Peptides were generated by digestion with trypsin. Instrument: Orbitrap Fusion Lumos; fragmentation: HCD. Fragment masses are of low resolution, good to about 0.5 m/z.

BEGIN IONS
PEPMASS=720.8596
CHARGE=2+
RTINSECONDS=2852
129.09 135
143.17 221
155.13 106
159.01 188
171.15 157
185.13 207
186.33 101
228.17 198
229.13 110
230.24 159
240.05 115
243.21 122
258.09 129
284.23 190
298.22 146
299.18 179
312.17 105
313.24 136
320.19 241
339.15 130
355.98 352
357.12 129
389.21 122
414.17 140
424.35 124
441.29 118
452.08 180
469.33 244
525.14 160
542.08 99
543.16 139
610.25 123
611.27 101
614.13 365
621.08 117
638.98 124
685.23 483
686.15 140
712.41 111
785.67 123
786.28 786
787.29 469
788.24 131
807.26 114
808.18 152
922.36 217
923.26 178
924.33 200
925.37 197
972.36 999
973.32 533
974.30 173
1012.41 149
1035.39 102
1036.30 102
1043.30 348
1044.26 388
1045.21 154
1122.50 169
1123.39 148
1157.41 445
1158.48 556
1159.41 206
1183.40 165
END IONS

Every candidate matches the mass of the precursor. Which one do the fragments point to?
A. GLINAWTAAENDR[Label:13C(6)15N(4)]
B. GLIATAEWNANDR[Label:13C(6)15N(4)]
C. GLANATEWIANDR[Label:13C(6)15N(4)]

A: GLINAWTAAENDR[Label:13C(6)15N(4)].

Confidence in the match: 99%
Annotated peaks:
m/z 185.13: y1
m/z 414.17: y3
m/z 543.16: y4
m/z 614.13: y5
m/z 685.23: y6
m/z 786.28: y7
m/z 972.36: y8
m/z 1043.30: y9
m/z 1157.41: y10
m/z 171.15: b2
m/z 284.23: b3
m/z 469.33: b5
m/z 525.14: y4-H2O
m/z 452.08: b5-NH3
m/z 143.17: a2
m/z 441.29: a5
m/z 159.01: immonium W
m/z 686.15: y6 isotope
m/z 787.29: y7 isotope
m/z 973.32: y8 isotope